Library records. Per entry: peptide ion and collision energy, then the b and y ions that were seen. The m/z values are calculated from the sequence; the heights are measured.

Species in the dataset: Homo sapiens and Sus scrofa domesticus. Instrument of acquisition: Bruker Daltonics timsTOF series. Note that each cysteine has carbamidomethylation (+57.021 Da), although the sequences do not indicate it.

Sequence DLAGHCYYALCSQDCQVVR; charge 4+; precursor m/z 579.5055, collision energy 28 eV
-----
776.372[999] <y6>,
576.250[752] <y9(2+)>,
632.792[699] <y10(2+)>,
501.314[690] <y4>,
526.219[690] <b9(2+)>,
490.700[619] <b8(2+)>,
661.345[601] <y5>,
373.256[575] <y3>,
1151.493[575] <y9>,
654.266[566] <b6>,
817.330[557] <b7>,
1051.430[548] <b9>,
409.169[539] <b7(2+)>,
274.187[451] <y2>,
904.431[380] <y7>,
980.393[300] <b8>,
1164.514[248] <b10>,
991.463[239] <y8>
-----

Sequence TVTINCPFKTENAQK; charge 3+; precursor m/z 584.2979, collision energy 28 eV
-----
775.885[999] <y13(2+)>,
668.819[272] <y11(2+)>,
725.361[262] <y12(2+)>,
825.419[243] <y14(2+)>,
611.798[231] <y10(2+)>,
531.783[229] <y9(2+)>,
531.276[201] <b9(2+)>,
703.343[196] <b12(2+)>,
1062.558[191] <y9>,
346.208[135] <y3>,
460.251[120] <y4>,
690.342[106] <y6>,
818.437[104] <y7>,
589.294[76] <y5>,
1336.631[50] <y11>
-----

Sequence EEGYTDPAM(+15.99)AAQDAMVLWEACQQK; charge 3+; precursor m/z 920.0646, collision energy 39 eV
-----
403.230[999] <y3>,
634.298[935] <y5>,
949.420[807] <y7>,
475.213[687] <y7(2+)>,
531.755[663] <y8(2+)>,
563.261[576] <y4>,
1140.508[567] <y20(2+)>,
839.390[551] <y14(2+)>,
316.114[543] <b3>,
803.871[456] <y13(2+)>,
479.177[424] <b4>,
763.340[416] <y6>,
1010.377[384] <b9>,
1161.572[376] <y9>,
1478.677[376] <y12>,
695.252[368] <b6>,
580.225[344] <b5>,
792.305[272] <b7>,
1696.683[240] <b16>,
1363.650[184] <y11>,
1395.537[176] <b13>,
1062.504[168] <y8>
-----

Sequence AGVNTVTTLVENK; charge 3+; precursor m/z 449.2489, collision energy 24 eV
-----
443.225[999] <b5>,
804.446[900] <y7>,
542.293[867] <b6>,
489.267[619] <y4>,
703.398[471] <y6>,
261.156[454] <y2>,
228.134[446] <b3>,
342.177[388] <b4>,
602.351[339] <y5>,
1118.605[281] <y10>,
1004.562[215] <y9>,
390.198[165] <y3>,
903.515[74] <y8>
-----

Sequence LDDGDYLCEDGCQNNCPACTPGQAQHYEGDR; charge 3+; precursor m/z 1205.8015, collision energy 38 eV
-----
679.808[999] <y12(2+)>,
843.868[545] <y15(2+)>,
923.883[528] <y16(2+)>,
792.341[297] <b7>,
904.391[297] <y7>
-----

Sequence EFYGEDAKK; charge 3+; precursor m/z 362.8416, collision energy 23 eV
-----
461.272[999] <y4>,
647.336[550] <y6>,
324.172[539] <y6(2+)>,
275.208[518] <y2>,
405.703[513] <y7(2+)>,
810.399[411] <y7>,
346.245[337] <y3>,
590.314[251] <y5>
-----

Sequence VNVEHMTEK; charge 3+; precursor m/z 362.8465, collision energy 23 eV
-----
323.155[999] <y5(2+)>,
508.244[663] <y4>,
774.345[663] <y6>,
645.302[653] <y5>,
437.210[432] <y7(2+)>,
377.203[365] <y3>,
494.232[317] <y8(2+)>
-----